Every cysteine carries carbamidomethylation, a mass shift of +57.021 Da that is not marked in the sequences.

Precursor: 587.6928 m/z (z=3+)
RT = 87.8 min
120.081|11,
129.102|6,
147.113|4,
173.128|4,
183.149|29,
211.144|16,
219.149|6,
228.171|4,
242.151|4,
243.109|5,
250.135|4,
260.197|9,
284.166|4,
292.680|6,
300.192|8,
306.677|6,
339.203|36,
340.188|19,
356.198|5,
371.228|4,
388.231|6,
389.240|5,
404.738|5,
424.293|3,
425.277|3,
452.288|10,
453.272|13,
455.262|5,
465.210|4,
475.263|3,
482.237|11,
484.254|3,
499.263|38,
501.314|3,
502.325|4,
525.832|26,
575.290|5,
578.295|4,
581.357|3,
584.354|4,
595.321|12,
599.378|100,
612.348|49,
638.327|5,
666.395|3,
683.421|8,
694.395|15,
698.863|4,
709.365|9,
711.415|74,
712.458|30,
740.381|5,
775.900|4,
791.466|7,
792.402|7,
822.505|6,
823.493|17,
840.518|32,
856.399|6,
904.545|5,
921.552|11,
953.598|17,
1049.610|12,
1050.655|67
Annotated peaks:
- b2-H2O^2+, 120.081
- y1-H2O, 129.102
- y1, 147.113
- internal-PL-CO, 183.149
- internal-PL, 211.144
- internal-QL, 242.151
- internal-QN, 243.109
- b4^2+, 250.135
- y2, 260.197
- y5^2+, 300.192
- b5^2+, 306.677
- internal-PLQ, 339.203
- internal-PLE, 340.188
- y3-H2O, 371.228
- y3, 389.240
- b7^2+, 404.738
- internal-PLQI, 452.288
- internal-IPLE, 453.272
- internal-NQLV, 455.262
- b4-NH3, 482.237
- internal-QNQL, 484.254
- b4, 499.263
- y4, 502.325
- y9^2+, 525.832
- a5, 584.354
- b5-NH3, 595.321
- y5, 599.378
- b5, 612.348
- a6, 683.421
- b6-NH3, 694.395
- b6, 711.415
- y6, 712.458
- y7-H2O, 822.505
- y7-NH3, 823.493
- y7, 840.518
- b8, 921.552
- y8, 953.598
- b9, 1049.610
- y9, 1050.655
Leading candidate: KQNQLVPLQIPLELK (near certain, 99%)
Modifications: none
Elemental formula: C81H141N21O22
Monoisotopic mass: 1760.0560 Da
Share of listed intensity explained: 86%
From protein: DUF6821 domain-containing protein (KIW84_012363, A0A9D5BHD1)
Taxon: Pisum sativum

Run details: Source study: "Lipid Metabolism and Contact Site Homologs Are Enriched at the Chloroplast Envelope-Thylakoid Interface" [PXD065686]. Sample source (organism): Lathyrus oleraceus. Protease: trypsin. Recorded on Orbitrap Eclipse.